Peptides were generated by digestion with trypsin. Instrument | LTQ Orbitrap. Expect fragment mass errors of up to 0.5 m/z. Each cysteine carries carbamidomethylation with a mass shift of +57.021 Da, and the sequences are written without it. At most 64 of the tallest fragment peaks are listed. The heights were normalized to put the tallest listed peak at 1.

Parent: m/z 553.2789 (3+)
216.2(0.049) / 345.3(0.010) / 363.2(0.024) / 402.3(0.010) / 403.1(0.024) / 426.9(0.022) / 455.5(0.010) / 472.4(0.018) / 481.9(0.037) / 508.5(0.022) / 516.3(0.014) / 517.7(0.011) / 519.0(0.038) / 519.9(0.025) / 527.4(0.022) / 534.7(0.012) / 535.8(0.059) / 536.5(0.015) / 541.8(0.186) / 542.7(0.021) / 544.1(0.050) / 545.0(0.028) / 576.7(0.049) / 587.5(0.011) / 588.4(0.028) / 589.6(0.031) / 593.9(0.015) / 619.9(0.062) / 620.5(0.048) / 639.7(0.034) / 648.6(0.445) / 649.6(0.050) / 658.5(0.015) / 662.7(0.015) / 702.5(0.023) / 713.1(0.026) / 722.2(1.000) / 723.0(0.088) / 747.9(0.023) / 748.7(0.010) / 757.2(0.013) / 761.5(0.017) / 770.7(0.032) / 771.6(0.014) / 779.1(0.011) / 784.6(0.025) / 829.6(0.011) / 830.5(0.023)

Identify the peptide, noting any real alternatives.
1. TNFGSDAIHKDEPVK 0.99

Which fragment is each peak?
* 216.2 = b2
* 363.2 = b3
* 403.1 = b4-NH3
* 519.0 = y9^2
* 619.9 = y11^2
* 648.6 = y12^2
* 722.2 = y13^2

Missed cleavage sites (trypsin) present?
Missed after K10; count 1.